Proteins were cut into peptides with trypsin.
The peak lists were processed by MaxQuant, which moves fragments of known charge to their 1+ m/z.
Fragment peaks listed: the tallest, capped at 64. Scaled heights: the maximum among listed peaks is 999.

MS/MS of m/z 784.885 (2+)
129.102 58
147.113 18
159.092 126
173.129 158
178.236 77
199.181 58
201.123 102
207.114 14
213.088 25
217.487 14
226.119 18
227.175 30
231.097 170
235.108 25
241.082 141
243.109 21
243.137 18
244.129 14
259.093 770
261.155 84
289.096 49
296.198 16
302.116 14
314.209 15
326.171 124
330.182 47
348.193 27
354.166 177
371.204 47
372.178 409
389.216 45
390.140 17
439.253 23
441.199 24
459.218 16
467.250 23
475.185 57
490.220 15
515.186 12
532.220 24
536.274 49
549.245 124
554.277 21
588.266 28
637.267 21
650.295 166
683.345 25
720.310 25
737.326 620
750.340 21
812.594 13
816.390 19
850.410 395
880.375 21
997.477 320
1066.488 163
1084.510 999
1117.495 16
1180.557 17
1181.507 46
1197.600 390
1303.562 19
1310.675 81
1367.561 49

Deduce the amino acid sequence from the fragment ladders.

The precursor is at m/z 784.885, its charge is 2+, and its neutral mass is 1567.755 Da.

From a start of water plus a proton (19.018), the y ions read from the C-terminal end:
y1 147.113: +128.095 = K
y2 261.155: +114.042 = N
y3 389.216: +128.061 = Q
y4 549.245: +160.029 = C(+57.02)
y5 650.295: +101.050 = T
y6 737.326: +87.031 = S
y7 850.410: +113.084 = L/I
y8 997.477: +147.067 = F
y9 1084.510: +87.033 = S
y10 1197.600: +113.090 = L/I
y11 1310.675: +113.075 = L/I
From: last y ion; to: whole peptide (MH+); difference: 258.09 = possibly E + E

We read the b series from the N-terminus, starting from a proton (1.007):
b2 259.093: +258.086 = possibly E + E
b3 372.178: +113.085 = L/I
b 1180.557: +808.379 = a gap of unknown composition
Step from the final b ion to the whole peptide (MH+ - H2O): 370.20 = a gap of unknown composition

Result: <258.086>LLSFLSTC[+57.0215]QNK, incomplete where a mass is shown. Leu and Ile weigh the same, so both are written L.

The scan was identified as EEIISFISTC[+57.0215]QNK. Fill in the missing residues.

The gap of 258.086 is EE, calculated 258.085.
Calculated mass 1567.755 Da; observed 1567.755 Da.

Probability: 99%
Annotated peaks: 147.113 y_1+, 261.155 y_2+, 389.216 y_3+, 549.245 y_4+, 650.295 y_5+, 737.326 y_6+, 850.410 y_7+, 997.477 y_8+, 1084.510 y_9+, 1197.600 y_10+, 1310.675 y_11+, 259.093 b_2+, 372.178 b_3+, 1180.557 b_10+, 129.102 y_1-H2O+, 244.129 y_2-NH3+, 371.204 y_3-H2O+, 532.220 y_4-NH3+, 241.082 b_2-H2O+, 354.166 b_3-H2O+, 467.250 b_4-H2O+, 554.277 b_5-H2O+, 231.097 a_2+, 173.129 int. IS-CO, 199.181 int. II-CO, 201.123 int. IS, 207.114 int. SF-CO, 227.175 int. II, 235.108 int. SF, 243.109 int. QN, 243.137 int. EI, 289.096 int. C[+57.0215]Q, 296.198 int. IIS-H2O, 314.209 int. IIS, 330.182 int. ISF-H2O, 348.193 int. ISF